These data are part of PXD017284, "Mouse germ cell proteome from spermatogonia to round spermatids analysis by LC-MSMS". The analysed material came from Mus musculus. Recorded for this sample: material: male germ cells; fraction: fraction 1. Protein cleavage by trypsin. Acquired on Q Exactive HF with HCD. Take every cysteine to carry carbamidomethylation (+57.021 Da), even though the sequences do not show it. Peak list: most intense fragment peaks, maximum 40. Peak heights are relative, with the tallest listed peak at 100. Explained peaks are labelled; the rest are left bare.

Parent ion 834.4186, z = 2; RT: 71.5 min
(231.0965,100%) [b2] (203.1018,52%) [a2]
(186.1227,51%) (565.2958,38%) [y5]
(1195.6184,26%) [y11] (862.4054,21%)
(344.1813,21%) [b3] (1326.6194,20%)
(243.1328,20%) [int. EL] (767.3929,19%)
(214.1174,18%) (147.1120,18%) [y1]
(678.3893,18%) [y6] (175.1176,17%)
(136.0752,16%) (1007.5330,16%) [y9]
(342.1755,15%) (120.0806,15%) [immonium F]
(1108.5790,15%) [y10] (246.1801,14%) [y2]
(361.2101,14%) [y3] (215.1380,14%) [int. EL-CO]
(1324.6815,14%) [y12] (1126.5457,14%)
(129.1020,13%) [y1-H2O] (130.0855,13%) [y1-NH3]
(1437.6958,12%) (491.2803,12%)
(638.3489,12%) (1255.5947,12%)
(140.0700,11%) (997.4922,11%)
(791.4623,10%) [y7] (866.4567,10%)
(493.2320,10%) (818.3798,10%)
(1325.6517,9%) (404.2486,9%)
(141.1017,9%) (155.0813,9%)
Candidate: TELESTSEIIGFDVK (confident)
Modifications: none; Calculated monoisotopic mass: 1666.8301 Da; Precursor error: -4.5 ppm; Share of listed intensity explained: 57%; Bond coverage: 11 of 14; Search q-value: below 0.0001; Protein match: M-phase phosphoprotein 8 (Mphosph8, Q3TYA6); Location: 184-198; Taxon: Mus musculus; Order not shown by the fragments: T1-E2, S7-E8, G11-F12